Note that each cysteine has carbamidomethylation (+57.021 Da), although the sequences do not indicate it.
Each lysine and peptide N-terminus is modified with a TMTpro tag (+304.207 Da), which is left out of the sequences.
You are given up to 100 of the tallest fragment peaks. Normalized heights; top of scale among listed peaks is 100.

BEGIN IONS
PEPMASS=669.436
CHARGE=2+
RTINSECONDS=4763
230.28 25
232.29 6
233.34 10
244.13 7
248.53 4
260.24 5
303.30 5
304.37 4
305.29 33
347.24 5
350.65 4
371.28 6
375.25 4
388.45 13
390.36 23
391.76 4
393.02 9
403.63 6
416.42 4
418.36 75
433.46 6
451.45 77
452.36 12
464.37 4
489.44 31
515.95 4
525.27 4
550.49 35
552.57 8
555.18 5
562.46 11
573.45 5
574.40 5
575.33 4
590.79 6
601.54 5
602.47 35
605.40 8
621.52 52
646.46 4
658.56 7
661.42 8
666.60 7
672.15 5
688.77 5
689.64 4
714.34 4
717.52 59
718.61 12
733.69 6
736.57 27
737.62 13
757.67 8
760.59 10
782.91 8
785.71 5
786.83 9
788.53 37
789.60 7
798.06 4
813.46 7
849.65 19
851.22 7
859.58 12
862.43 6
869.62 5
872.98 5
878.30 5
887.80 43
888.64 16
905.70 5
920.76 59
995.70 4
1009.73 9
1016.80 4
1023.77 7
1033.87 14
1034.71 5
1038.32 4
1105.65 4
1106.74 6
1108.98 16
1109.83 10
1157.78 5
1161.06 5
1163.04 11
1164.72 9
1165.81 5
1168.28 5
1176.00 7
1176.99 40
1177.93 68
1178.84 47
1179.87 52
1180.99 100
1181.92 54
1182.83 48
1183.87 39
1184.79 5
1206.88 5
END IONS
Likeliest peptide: IALDAVK (99%)
Formula: C49[13C]14H110N10[15N]4O16 | Share of listed intensity explained: 37% | Protein: T-complex protein 1 subunit gamma (CCT3, P49368) | Taxon: Homo sapiens | Observed mass: 1336.857 Da | Specificity: one end was not made by the enzyme | Stretches of unproven order: none
Peaks accounted for: y1 (451.45), b1 (418.36), y6 (920.76), b4 (717.52), y3 (621.52), b5 (788.53), y2 (550.49), b3 (602.47), b2 (489.44), y4 (736.57), a1 (390.36), y5 (849.65), y4 iso1 (737.62), b4 iso1 (718.61), y1 iso1 (452.36), a5 (760.59), b5 iso1 (789.60), y1-H2O (433.46), b6-H2O (869.62)

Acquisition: The sample analysed here came from Homo sapiens. The peptides result from digestion with trypsin. The measurements used Orbitrap Eclipse as the mass spectrometer and HCD for fragmentation. Expect fragment mass errors of up to 0.5 m/z.